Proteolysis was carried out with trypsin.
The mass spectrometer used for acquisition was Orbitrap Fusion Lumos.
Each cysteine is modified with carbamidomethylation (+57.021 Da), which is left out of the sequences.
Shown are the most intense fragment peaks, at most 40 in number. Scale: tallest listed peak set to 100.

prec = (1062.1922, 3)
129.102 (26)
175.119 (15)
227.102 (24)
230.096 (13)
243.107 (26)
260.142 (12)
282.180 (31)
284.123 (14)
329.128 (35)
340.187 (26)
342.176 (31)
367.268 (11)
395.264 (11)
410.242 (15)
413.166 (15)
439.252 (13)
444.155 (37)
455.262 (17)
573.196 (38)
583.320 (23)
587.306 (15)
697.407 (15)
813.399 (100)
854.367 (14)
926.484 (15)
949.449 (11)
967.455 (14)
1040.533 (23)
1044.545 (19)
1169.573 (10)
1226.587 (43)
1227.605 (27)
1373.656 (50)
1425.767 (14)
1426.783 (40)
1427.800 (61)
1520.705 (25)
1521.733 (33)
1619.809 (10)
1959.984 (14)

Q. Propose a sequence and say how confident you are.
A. CPADEPLAIMKPEIVFFGENLPEQFHR
Assignment confidence: very strong
Next best: none

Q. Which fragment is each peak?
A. {"175.12": "y1", "227.10": "internal-EP", "230.10": "a2", "260.14": "internal-MK", "282.18": "internal-PLA", "284.12": "internal-PAD", "329.13": "b3", "340.19": "internal-EPL", "395.26": "internal-PLAI", "413.17": "internal-PADE", "439.25": "internal-PEIV", "444.16": "b4", "573.20": "b5", "587.31": "y4", "813.40": "y6", "854.37": "b8", "926.48": "y7", "949.45": "b9-H2O", "967.46": "b9", "1040.53": "y8", "1169.57": "y9", "1226.59": "b11", "1373.66": "y11", "1619.81": "y13"}

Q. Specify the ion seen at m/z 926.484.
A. The signal at m/z 926.484 corresponds to y7, namely the last 7 residues (LPEQFHR), charge 1+.

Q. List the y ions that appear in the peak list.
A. y1, y4, y6, y7, y8, y9, y11 and y13.

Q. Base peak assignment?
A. The m/z 813.399 peak is y6, meaning the last 6 residues (PEQFHR), charge 1+.

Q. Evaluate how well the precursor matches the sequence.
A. Error in ppm: +0.8 (calculated m/z 1062.1913).